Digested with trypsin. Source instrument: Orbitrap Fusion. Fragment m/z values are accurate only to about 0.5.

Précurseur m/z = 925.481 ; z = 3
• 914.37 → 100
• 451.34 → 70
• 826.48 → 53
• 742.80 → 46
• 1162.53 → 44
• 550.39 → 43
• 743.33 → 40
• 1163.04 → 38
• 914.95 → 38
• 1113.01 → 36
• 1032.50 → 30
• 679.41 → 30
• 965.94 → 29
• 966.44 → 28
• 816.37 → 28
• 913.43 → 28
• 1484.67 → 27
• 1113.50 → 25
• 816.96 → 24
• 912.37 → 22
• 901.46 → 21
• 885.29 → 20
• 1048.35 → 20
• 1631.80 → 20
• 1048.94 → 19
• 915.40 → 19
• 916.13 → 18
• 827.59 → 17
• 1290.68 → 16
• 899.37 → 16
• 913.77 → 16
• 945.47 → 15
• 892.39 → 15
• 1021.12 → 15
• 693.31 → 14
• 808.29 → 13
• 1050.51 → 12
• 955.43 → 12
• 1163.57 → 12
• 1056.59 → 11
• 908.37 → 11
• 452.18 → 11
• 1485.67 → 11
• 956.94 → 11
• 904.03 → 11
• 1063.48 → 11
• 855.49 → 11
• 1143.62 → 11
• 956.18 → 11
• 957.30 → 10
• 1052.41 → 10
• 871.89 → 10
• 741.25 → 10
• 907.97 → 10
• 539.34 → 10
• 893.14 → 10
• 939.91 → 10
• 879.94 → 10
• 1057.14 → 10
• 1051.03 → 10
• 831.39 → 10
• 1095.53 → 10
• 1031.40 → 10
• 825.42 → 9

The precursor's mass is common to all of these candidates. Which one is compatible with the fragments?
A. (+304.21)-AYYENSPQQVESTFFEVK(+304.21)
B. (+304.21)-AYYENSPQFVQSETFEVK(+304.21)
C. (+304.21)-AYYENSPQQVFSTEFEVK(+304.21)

Option C: (+304.21)-AYYENSPQQVFSTEFEVK(+304.21).

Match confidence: 0.99
Fragment matches:
451.34 y1
550.39 y2
679.41 y3
826.48 y4
955.43 y5
1056.59 y6
1143.62 y7
1290.68 y8
871.89 y12(2+)
539.34 b2
831.39 b4
945.47 b5
1032.50 b6
693.31 b9(2+)
1484.67 b10
742.80 b10(2+)
1631.80 b11
816.37 b11(2+)
1113.01 b16(2+)
1162.53 b17(2+)
901.46 b13-H2O(2+)
965.94 b14-H2O(2+)
452.18 y1 isotope
827.59 y4 isotope
1485.67 b10 isotope